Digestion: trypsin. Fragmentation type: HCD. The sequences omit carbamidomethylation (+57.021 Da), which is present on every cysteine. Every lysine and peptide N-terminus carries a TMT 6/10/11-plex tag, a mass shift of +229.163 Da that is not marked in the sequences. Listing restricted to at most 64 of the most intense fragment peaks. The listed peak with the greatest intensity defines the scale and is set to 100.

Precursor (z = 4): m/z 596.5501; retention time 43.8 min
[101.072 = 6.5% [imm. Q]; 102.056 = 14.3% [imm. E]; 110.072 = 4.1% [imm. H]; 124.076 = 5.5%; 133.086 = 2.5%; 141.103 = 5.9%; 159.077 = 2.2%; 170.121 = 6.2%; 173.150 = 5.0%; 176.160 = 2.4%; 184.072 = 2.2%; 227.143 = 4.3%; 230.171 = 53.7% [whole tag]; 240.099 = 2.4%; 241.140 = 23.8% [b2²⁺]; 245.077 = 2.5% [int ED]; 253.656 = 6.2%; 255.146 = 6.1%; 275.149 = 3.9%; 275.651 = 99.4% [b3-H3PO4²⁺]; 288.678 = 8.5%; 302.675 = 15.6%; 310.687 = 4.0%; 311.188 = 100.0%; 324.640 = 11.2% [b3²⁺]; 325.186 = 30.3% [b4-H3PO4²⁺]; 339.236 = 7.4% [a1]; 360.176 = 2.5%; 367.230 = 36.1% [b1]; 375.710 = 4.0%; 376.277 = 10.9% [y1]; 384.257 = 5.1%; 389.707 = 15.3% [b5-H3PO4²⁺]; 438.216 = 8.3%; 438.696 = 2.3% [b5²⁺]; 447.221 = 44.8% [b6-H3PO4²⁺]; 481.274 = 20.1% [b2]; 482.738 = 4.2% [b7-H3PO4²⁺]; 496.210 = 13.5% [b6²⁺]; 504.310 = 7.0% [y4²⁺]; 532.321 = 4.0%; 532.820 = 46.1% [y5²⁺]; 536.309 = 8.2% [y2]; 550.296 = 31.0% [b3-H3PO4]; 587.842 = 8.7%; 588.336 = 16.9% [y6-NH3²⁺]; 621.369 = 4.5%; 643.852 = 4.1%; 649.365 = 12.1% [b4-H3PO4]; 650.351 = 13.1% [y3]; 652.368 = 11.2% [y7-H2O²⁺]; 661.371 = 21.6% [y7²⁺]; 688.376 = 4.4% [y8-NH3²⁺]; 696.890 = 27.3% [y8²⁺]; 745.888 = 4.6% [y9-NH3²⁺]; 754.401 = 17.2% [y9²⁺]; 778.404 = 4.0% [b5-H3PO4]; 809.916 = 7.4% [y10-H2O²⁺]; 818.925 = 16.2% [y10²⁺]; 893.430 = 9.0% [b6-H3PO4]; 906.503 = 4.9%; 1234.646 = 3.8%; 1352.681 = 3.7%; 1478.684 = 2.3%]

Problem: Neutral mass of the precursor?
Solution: 2382.171 Da, obtained as 4 × (m/z − 1.00728).

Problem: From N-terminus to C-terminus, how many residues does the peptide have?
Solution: Residues: 14.

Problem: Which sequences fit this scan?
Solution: HNS[Phospho]VEDAEQGKNCK
Assignment confidence: 0.99

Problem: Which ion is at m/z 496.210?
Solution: For m/z 496.210, the assignment is b6²⁺: the first 6 residues (HNSVED), charge 2+.

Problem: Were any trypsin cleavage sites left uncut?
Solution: Cleavage did not occur after K11; the total is 1.